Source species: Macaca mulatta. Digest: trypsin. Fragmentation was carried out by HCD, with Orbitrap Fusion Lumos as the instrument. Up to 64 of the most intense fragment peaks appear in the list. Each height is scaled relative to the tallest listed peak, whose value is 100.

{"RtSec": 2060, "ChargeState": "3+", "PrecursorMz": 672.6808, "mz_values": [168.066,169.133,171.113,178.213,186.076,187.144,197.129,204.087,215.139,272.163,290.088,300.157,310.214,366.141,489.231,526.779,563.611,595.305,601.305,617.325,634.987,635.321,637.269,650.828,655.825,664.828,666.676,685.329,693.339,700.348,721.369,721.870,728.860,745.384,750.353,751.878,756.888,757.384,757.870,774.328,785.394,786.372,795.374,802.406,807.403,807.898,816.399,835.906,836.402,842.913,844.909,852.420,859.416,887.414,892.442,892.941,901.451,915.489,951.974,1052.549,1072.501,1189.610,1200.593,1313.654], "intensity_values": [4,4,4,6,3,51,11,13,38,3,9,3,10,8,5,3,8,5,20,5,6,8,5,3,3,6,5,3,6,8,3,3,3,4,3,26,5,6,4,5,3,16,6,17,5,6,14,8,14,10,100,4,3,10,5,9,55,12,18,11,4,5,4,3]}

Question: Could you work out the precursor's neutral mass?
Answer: Using (m/z − 1.00728) × 3, the mass is 2015.021 Da.

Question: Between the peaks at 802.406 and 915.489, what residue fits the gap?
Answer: The gap is 113.083, which matches leucine or isoleucine (L/I), residue mass 113.084.

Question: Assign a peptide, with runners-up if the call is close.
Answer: LTIGEGQQHHLGGAKQAGDV
ID confidence: very high, 99%
Other possibilities: none found

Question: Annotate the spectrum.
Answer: 844.909 (y17^2+) | 901.451 (y18^2+) | 187.144 (a2) | 215.139 (b2) | 751.878 (y15^2+) | 601.305 (y18^3+) | 951.974 (y19^2+) | 802.406 (y9) | 816.399 (y16^2+) | 836.402 (y17-17^2+) | 915.489 (y10) | 197.129 (b2-18) | 1052.549 (y11) | 310.214 (b3-18) | 892.941 (y18-17^2+) | 635.321 (y19^3+ isotope) | 835.906 (y17-18^2+) | 563.611 (y17^3+) | 634.987 (y19^3+) | 892.442 (y18-18^2+) | 595.305 (y12^2+) | 489.231 (y5) | 666.676 (prec-18^3+) | 617.325 (y6) | 1189.610 (y12) | 171.113 (int IG) | 745.384 (y8) | 650.828 (y13-17^2+) | 526.779 (y11^2+) | 272.163 (int TIG) | 300.157 (int IGE)